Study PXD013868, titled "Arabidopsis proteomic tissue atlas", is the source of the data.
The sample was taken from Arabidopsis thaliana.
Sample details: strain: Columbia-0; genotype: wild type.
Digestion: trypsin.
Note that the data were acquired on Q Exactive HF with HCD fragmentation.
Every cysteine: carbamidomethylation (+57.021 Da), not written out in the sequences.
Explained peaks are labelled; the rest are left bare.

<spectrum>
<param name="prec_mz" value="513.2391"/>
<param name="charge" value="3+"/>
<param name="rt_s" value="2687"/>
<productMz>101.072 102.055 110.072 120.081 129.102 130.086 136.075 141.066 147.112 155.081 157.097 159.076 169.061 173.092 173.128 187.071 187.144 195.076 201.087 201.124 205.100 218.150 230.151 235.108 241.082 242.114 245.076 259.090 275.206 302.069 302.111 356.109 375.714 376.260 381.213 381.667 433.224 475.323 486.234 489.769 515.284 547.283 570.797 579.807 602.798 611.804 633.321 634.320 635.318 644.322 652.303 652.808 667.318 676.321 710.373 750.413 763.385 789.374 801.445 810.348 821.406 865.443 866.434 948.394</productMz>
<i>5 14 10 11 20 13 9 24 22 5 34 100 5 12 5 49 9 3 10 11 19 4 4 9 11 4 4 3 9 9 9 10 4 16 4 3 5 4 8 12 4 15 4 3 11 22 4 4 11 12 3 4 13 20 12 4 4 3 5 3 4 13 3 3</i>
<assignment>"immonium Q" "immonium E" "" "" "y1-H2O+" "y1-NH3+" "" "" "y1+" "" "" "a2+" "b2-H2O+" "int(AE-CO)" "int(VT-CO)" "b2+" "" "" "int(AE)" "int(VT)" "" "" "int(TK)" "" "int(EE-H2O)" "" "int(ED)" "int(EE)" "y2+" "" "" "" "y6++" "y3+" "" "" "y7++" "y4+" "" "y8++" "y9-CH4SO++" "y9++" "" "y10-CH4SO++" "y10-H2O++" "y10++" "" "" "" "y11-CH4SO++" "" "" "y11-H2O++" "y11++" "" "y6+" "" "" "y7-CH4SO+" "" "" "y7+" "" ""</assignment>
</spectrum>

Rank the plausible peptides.
1. DAEEDLDM[+15.9949]QVTKK (very strong, 99%)